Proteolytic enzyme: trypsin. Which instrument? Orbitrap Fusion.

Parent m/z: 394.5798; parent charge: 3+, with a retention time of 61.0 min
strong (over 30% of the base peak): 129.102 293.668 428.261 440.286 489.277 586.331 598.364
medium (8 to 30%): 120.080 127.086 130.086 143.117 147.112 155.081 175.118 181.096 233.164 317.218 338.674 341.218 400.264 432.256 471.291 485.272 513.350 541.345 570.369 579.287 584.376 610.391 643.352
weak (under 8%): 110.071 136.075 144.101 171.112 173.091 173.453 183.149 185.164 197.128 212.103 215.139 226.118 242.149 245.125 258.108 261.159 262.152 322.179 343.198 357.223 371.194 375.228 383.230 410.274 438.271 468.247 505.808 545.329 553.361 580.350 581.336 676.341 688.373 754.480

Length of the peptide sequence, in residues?
11 amino acid residues.

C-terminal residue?
The residue is lysine (K).

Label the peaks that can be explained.
147.112,y1 +K
261.159,y2 +N
471.291,y4 +PL
584.376,y5 +I
754.480,y7 +LG
171.112,b2 +AV
598.364,b6
129.102,y1-18
130.086,y1-17
580.350,b6-18
581.336,b6-17
143.117,a2
438.271,int(IPLN)

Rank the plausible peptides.
AVKELGIPLNK
Certainty: probable
Also possible: AVKEGLIPLNK [outside chance]
The order of two neighbouring residues is in doubt.

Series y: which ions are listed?
y1, y2, y4, y5 and y7.

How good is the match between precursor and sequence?
The error is -0.3 ppm, given a calculated m/z of 394.5799.